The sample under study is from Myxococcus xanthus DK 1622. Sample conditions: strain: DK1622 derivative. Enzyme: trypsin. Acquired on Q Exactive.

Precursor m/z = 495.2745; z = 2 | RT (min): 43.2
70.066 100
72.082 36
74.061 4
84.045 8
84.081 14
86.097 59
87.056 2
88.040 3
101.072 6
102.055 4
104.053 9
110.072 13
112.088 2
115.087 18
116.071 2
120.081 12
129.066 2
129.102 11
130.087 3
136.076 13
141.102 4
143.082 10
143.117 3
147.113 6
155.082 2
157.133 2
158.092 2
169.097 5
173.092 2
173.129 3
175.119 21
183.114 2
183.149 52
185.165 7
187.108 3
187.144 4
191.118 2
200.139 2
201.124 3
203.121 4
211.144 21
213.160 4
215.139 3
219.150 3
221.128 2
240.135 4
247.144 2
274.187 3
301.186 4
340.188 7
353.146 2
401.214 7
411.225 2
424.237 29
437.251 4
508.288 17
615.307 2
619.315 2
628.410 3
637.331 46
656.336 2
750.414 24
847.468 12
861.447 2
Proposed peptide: AAPLEAYVR [0.99]
Mods: none | Precursor error: +0.3 ppm | Bonds covered: 7 of 8 | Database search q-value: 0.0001 | Species: Myxococcus xanthus | Observed mass: 988.534 Da | Residues the ladder does not order: none
Annotation:
  70.066 imm(P)
  86.097 imm(L/I)
  183.149 int. PL-CO
  637.331 y5
  72.082 imm(V)
  424.237 y7++
  750.414 y6
  211.144 int. PL
  175.119 y1
  115.087 a2
  508.288 y4
  136.076 imm(Y)
  847.468 y7
  143.082 b2
  84.045 imm(E-H2O)
  340.188 int. PLE
  169.097 int. AP
  240.135 b3
  437.251 y3
  141.102 int. AP-CO
  102.055 imm(E)
  274.187 y2
  158.092 y1-NH3
  411.225 int. APLE
  112.088 imm(R-NH3)
  619.315 y5-H2O